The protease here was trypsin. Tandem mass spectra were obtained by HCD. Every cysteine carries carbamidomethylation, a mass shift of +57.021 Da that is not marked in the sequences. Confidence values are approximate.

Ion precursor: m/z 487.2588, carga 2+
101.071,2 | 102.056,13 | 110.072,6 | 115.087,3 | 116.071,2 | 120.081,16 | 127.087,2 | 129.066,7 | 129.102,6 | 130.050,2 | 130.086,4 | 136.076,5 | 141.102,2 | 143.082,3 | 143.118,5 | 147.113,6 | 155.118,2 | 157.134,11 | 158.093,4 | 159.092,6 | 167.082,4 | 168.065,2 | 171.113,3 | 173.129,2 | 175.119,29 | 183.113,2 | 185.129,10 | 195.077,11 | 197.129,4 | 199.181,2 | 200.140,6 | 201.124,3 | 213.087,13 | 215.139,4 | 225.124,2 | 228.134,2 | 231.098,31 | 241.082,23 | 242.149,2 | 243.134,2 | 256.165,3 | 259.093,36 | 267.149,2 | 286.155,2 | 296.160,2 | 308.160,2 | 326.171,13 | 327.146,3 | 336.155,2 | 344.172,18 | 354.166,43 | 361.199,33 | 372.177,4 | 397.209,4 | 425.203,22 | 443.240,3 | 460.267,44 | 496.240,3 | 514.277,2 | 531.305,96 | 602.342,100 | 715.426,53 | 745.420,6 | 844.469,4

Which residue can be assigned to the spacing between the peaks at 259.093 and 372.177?
The step is 113.084; leucine or isoleucine (L/I) has residue mass 113.084 and matches it.

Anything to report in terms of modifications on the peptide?
No, nothing to report.

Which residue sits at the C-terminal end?
Arginine, written R.

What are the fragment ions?
102.056	a1
115.087	int(AA-CO)
143.082	int(AA)
143.118	int(AV-CO)
157.134	int(LA-CO)
158.093	y1-NH3
159.092	immonium W
171.113	int(AV)
175.119	y1
185.129	int(LA)
215.139	int(EL-CO)
225.124	int(EL-H2O)
231.098	a2
241.082	b2-H2O
242.149	int(AAV)
243.134	int(EL)
256.165	int(LAA)
259.093	b2
286.155	int(VW)
344.172	y2-NH3
354.166	b3-H2O
361.199	y2
372.177	b3
425.203	b4-H2O
443.240	y3-NH3
460.267	y3
496.240	b5-H2O
514.277	y4-NH3
531.305	y4
602.342	y5
715.426	y6
844.469	y7

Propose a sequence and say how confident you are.
EELAAVWR 99%

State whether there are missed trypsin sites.
Missed sites: 0.

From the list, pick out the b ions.
b2 and b3.

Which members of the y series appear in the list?
y1, y2, y3, y4, y5, y6 and y7.

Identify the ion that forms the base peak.
For m/z 602.342, the assignment is y5: the last 5 residues (AAVWR), charge 1+.